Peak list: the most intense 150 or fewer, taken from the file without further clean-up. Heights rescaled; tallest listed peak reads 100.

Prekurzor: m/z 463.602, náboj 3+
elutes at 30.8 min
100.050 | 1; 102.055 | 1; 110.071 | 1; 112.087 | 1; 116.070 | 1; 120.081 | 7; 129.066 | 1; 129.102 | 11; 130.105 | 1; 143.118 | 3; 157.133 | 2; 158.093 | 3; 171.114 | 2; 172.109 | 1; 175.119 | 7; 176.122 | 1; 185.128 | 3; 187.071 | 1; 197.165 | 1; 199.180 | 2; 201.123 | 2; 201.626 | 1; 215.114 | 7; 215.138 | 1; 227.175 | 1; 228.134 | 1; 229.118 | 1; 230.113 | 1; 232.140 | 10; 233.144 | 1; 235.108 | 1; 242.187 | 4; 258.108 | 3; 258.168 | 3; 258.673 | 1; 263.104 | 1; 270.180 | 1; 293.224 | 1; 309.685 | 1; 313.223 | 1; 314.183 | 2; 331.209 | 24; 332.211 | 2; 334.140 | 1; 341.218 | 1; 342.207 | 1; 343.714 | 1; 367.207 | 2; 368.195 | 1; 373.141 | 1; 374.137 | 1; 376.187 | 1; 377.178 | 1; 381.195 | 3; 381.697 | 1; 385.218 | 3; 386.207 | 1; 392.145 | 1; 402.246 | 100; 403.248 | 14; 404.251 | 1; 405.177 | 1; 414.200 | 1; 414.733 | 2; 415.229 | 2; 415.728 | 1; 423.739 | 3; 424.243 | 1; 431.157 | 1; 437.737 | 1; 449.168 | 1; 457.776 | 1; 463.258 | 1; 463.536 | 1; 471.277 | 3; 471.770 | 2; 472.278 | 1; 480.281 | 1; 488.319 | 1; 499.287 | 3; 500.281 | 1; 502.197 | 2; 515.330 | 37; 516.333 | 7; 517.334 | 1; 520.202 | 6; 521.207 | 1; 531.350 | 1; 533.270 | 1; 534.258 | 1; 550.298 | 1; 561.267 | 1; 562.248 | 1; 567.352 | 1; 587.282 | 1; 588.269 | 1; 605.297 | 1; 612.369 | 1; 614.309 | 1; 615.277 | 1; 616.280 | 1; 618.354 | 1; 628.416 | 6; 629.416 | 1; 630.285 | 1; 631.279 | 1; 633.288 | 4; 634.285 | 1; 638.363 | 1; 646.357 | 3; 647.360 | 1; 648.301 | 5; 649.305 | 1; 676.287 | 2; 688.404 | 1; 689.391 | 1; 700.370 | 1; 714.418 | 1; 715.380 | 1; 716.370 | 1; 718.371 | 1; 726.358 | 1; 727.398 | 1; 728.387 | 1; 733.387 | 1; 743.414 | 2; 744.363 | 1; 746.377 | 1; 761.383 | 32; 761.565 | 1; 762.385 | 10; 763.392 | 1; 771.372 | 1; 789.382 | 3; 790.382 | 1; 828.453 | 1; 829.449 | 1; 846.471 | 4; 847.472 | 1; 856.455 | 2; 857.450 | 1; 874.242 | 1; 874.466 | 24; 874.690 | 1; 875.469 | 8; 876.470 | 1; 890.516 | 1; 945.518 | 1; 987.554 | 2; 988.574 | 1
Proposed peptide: LKAGEFDLIAVGR
How sure: near certain
Other candidates: none
PTMs: none
Chemical formula: C63H105N17O18
Explained intensity: 79%
Backbone bonds with an ion: 11 of 12
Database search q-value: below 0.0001
Organism: Akkermansia muciniphila
Marked peaks: immonium E 102.055, immonium R-NH3 112.087, immonium F 120.081, internal AG 129.066, internal AV-CO 143.118, internal IA-CO 157.133, y1-NH3 158.093, internal AV 171.114, y1 175.119, y1 M+1 176.122, internal IA 185.128, internal GE 187.071, internal LI-CO 199.180, internal DL-CO 201.123, y2-NH3 215.114, internal LI 227.175, internal AVG 228.134, internal DL 229.118, y2 232.140, y2 M+1 233.144, internal FD-CO 235.108, b2 242.187, internal AGE 258.108, y5 2+ 258.168, internal FD 263.104, b3 313.223, y3-NH3 314.183, y3 331.209, y3 M+1 332.211, internal GEF 334.140, internal IAVG 341.218, internal EFD-H2O 374.137, internal FDL 376.187, b7 2+ 381.195, b7 2+ M+1 381.697, y4-NH3 385.218, internal EFD 392.145, y4 402.246, y4 M+1 403.248, y4 M+2 404.251, internal AGEF 405.177, b8 2+ 437.737, internal GEFD 449.168, b5 499.287, y5 515.330, y5 M+1 516.333, y5 M+2 517.334, y6 628.416, y6 M+1 629.416, y12 2+ 638.363, b6 646.357, b6 M+1 647.360, a7 733.387, b7-NH3 744.363, b7 761.383, b7 M+1 762.385, b7 M+2 763.392, a8 846.471, a8 M+1 847.472, b8-H2O 856.455, b8 874.466, b8 M+1 875.469, b8 M+2 876.470, y8 890.516, b9 987.554

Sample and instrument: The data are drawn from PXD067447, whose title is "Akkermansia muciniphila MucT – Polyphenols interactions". This one is from Akkermansia muciniphila ATCC BAA-835. Experimental condition: strain: MucT (ATCC BAA-835); material: cells; medium: basal medium; treatment: vehicle control; time: 21 h. The digestion used trypsin. MS2 spectra: HCD, acquired on Orbitrap Exploris 480.